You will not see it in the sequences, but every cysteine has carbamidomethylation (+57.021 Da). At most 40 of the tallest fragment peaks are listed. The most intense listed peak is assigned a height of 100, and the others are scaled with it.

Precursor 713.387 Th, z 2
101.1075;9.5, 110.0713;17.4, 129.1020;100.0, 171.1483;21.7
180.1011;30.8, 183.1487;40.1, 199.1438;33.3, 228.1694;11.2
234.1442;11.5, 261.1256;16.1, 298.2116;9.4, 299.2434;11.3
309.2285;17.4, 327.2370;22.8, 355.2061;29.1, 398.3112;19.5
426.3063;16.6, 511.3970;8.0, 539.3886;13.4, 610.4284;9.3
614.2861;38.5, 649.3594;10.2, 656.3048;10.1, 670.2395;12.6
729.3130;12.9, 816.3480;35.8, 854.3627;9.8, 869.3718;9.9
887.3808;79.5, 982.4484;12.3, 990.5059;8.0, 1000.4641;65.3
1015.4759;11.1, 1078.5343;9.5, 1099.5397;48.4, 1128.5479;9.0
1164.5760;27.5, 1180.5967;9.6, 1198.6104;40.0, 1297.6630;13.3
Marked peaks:
  355.2061 y3
  614.2861 y6
  729.3130 y7
  816.3480 y8
  887.3808 y9
  1000.4641 y10
  1099.5397 y11
  1198.6104 y12
  1297.6630 y13
  228.1694 b2
  327.2370 b3
  426.3063 b4
  539.3886 b5
  610.4284 b6
  129.1020 y1-18
  869.3718 y9-18
  982.4484 y10-18
  1180.5967 y12-18
  309.2285 b3-18
  101.1075 a1
  299.2434 a3
  398.3112 a4
  511.3970 a5
  171.1483 int VV-28
  199.1438 int VV
  298.2116 int VVV
  110.0713 H immonium
Leading candidate: KVVVIASDGSDHAK
P(correct): 99%
Other possibilities: none close
Modified residues: none; Elemental formula: C61H104N18O21; Bond coverage: 9 of 13; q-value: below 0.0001; Protein match: UspA domain-containing protein (MEDL_42557, A0A8S3TL51); Location: 6-19; Neutral mass: 1424.759 Da; Order taken from the database: G9-D11, H12-K14

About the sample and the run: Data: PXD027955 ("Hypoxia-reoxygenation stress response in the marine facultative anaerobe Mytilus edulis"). The origin of the sample is Mytilus edulis. Recorded for this sample: material: digestive gland mitochondria; extract: phosphoprotein enrichment; treatment: hypoxia-reoxygenation (10 min anoxia, 15 min reoxygenation). The enzyme used for digestion was trypsin. Acquired on Q Exactive.